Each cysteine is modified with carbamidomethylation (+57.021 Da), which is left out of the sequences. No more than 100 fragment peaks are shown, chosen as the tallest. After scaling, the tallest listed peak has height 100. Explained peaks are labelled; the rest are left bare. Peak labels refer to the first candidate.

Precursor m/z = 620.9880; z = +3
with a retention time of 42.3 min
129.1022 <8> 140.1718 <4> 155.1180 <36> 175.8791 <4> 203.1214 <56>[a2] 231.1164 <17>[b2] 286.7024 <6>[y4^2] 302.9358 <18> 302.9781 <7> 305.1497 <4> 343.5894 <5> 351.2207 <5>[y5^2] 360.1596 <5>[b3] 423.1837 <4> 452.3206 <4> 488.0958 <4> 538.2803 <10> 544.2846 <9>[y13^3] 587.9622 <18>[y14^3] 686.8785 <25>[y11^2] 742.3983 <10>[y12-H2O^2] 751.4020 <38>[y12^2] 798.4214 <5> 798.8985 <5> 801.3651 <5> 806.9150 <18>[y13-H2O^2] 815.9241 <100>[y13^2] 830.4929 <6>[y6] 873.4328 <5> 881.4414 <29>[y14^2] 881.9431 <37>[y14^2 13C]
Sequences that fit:
- VMEEEGLKDEEKRLR: confident
Modifications: none | Formula: C77H133N23O28S | Precursor error: +0.6 ppm | Explained intensity: 75% | From protein: Serine/threonine-protein kinase 38 (STK38, Q15208) | Protein positions: 51-65 | Protein's organism: Homo sapiens | Order taken from the database: E5-D9, K12-R15

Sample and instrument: The sample was obtained from Homo sapiens. Sample conditions: strain: HEK293; material: cells; extract: FLAG immunoprecipitation. Digestion: trypsin. Acquired on Q Exactive HF with HCD.